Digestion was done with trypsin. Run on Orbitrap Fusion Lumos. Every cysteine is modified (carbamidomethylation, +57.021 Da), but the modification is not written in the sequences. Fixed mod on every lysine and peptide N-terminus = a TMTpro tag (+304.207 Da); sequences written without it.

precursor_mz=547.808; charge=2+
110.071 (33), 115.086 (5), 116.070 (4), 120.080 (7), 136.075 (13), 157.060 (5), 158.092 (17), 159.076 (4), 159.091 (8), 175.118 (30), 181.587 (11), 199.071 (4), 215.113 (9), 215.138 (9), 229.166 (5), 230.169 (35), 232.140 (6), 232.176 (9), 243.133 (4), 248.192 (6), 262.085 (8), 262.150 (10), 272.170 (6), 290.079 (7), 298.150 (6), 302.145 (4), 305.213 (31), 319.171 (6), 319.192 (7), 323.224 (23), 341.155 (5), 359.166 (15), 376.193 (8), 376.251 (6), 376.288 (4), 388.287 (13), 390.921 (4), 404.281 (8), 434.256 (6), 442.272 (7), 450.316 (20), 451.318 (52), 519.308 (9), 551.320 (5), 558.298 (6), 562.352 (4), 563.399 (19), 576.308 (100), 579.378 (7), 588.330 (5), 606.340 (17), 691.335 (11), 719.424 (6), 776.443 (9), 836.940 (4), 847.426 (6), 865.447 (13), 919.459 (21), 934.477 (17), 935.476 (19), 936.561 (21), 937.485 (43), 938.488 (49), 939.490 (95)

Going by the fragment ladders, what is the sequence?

A precursor at m/z 547.808 with charge 2+ means a neutral mass of 1093.601 Da.

y series, reading in from the C-terminus, initial value water plus a proton (19.018):
y1 175.118: +156.100 = R
y2 232.140: +57.022 = G
y3 319.171: +87.031 = S
y4 376.193: +57.022 = G
y6 576.308: +200.115 = a gap (could be L/I + S, or T + V, in either order)
y7 691.335: +115.027 = D
From the final y ion to the whole peptide (MH+): 403.27 = V with the terminal +304.21

Series: b; read from: N-terminus; start: a proton (1.007):
b1 404.281: +403.274 = V with the terminal +304.21
b2 519.308: +115.027 = D
b3 606.340: +87.032 = S
b4 719.424: +113.084 = L/I
b5 776.443: +57.019 = G
Whole peptide (MH+, less water) minus the last b ion: 300.16 = unidentified residues

Peptide match VDSIGSGR; calc. mass 1093.605 Da. Caveat: nothing in these steps tells L from I.

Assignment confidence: 99%
Peak annotations: 175.12 y1; 232.14 y2; 319.17 y3; 376.19 y4; 576.31 y6; 691.34 y7; 404.28 b1; 519.31 b2; 606.34 b3; 719.42 b4; 776.44 b5; 158.09 y1-NH3; 215.11 y2-NH3; 302.15 y3-NH3; 359.17 y4-NH3; 558.30 y6-H2O; 588.33 b3-H2O; 376.29 a1; 305.21 cleaved tag